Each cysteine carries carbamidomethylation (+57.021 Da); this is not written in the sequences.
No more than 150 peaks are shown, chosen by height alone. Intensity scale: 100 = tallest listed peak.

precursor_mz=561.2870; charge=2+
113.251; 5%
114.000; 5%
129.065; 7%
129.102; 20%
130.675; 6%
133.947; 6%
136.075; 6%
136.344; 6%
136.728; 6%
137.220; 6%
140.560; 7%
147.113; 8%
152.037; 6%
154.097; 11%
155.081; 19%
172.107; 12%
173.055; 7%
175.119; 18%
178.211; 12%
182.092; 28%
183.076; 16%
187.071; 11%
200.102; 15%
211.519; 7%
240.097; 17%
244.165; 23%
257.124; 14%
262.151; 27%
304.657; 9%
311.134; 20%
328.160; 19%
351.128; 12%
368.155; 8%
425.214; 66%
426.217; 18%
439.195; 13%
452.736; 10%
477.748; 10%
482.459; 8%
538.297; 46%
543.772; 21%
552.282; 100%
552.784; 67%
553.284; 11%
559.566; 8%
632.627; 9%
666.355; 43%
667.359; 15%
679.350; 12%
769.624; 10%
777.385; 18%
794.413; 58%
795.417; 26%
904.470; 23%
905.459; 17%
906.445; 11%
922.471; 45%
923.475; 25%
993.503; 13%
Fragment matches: 175.119 is y(1)+ +R, 262.151 is y(2)+ +S, 425.214 is y(3)+ +Y, 538.297 is y(4)+ +I, 666.355 is y(5)+ +Q, 794.413 is y(6)+ +Q, 922.471 is y(7)+ +Q, 993.503 is y(8)+ +A, 200.102 is b(2)+ +QA, 328.160 is b(3)+ +Q, 777.385 is y(6)-NH3+, 904.470 is y(7)-H2O+, 452.736 is y(7)-H2O++, 182.092 is b(2)-H2O+, 183.076 is b(2)-NH3+, 311.134 is b(3)-NH3+, 439.195 is b(4)-NH3+, 679.350 is b(6)-H2O+, 172.107 is a(2)+, 552.282 is p-H2O++, 257.124 is internal QQ, 136.075 is imm Y, 426.217 is y(3)+ 13C, 552.784 is p-H2O++ 13C, 553.284 is p-H2O++ 13C2, 667.359 is y(5)+ 13C, 795.417 is y(6)+ 13C, 923.475 is y(7)+ 13C
Interpretation: QAQQQIYSR (prob. 99%)
Modified residues: none | Elemental formula: C47H76N16O16 | Calculated mass: 1120.5625 Da | Explained intensity: 71% | Bonds covered: 8 of 8 | Protein's organism: Flavobacterium johnsoniae | Precursor neutral mass: 1120.559 Da

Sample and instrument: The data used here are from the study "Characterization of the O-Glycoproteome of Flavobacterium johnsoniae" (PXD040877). In terms of species, the sample is from Flavobacterium johnsoniae UW101. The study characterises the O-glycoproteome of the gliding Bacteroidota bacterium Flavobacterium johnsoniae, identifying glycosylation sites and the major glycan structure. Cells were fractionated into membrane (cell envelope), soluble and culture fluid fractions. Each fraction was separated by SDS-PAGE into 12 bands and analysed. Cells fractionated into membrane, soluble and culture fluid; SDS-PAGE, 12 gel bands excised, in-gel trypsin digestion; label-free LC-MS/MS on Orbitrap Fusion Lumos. Protein digestion was performed with trypsin. The instrument used was Orbitrap Fusion Lumos.